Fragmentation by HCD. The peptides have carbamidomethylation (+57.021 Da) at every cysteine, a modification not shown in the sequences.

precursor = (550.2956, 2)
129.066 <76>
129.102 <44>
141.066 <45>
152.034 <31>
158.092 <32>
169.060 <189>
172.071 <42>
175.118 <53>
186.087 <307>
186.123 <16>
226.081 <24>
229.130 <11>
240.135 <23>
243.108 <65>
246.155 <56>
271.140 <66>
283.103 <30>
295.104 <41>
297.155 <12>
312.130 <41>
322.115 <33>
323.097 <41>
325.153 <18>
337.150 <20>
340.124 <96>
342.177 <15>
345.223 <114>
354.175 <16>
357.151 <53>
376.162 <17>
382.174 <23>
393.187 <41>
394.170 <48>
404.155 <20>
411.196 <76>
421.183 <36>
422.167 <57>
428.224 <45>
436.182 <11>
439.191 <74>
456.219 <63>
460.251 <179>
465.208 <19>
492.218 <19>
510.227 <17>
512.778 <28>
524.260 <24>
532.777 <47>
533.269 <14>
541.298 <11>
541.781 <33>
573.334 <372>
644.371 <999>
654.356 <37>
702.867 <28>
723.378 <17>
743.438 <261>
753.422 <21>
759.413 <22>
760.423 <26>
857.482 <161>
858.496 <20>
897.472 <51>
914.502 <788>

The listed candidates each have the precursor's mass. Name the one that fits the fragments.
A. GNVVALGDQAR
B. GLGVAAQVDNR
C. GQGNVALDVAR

The answer is GQGNVALDVAR, option C. Matches among the b and y ions: 4 for A, 1 for B and 13 for C.

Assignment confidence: confident
Fragment ions: [(175.118, "y1"), (246.155, "y2"), (345.223, "y3"), (460.251, "y4"), (573.334, "y5"), (644.371, "y6"), (743.438, "y7"), (857.482, "y8"), (914.502, "y9"), (186.087, "b2"), (243.108, "b3"), (357.151, "b4"), (456.219, "b5"), (229.130, "y2-NH3"), (897.472, "y9-NH3"), (512.778, "y10-H2O 2+"), (169.060, "b2-NH3"), (226.081, "b3-NH3"), (340.124, "b4-NH3"), (439.191, "b5-NH3"), (510.227, "b6-NH3"), (158.092, "a2"), (428.224, "a5"), (541.781, "parent-NH3 2+"), (172.071, "internal-GN"), (271.140, "internal-GNV"), (342.177, "internal-GNVA")]